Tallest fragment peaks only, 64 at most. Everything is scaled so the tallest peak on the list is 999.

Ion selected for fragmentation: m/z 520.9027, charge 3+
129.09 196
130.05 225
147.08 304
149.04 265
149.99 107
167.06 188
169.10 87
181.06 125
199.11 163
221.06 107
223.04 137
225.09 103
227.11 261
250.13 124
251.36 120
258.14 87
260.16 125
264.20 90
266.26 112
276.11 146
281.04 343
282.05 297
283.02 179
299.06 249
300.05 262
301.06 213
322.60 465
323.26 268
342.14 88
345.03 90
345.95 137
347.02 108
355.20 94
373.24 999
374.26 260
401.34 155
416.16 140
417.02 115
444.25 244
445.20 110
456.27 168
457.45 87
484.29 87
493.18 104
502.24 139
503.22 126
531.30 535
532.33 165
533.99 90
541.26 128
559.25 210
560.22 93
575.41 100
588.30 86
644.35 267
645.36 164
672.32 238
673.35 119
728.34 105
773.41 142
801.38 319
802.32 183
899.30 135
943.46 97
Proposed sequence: ES[Phospho]PSHGLELSAPEK
Certainty: 65%
Other possibilities: ESPS[Phospho]HGLELSAPEK - 35%
The fragments leave the site open.
Source protein: Long-chain-fatty-acid--CoA ligase ACSBG1 (Acsbg1, Q99PU5); Observed mass: 1559.686 Da
Assigned peaks, taking the likeliest candidate:
129.09 196 y1-H2O
130.05 225 y1-NH3
147.08 304 y1
149.04 265 none
149.99 107 none
167.06 188 none
169.10 87 none
181.06 125 none
199.11 163 b2-H3PO4
221.06 107 none
223.04 137 none
225.09 103 none
227.11 261 none
250.13 124 none
251.36 120 none
258.14 87 y2-H2O
260.16 125 none
264.20 90 none
266.26 112 y5++
276.11 146 y2
281.04 343 none
282.05 297 none
283.02 179 none
299.06 249 none
300.05 262 none
301.06 213 none
322.60 465 y6++
323.26 268 none
342.14 88 none
345.03 90 none
345.95 137 none
347.02 108 none
355.20 94 none
373.24 999 y3
374.26 260 y3 iso1
401.34 155 none
416.16 140 none
417.02 115 none
444.25 244 y4
445.20 110 none
456.27 168 none
457.45 87 none
484.29 87 none
493.18 104 none
502.24 139 none
503.22 126 none
531.30 535 y5
532.33 165 y5 iso1
533.99 90 none
541.26 128 y10++
559.25 210 b10++
560.22 93 none
575.41 100 none
588.30 86 none
644.35 267 y6
645.36 164 none
672.32 238 none
673.35 119 none
728.34 105 none
773.41 142 y7
801.38 319 none
802.32 183 none
899.30 135 b8-H2O
943.46 97 y9

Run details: Organism: Mus musculus. Recorded on Orbitrap Fusion Lumos. MS2 resolution: low (0.5 m/z tolerance).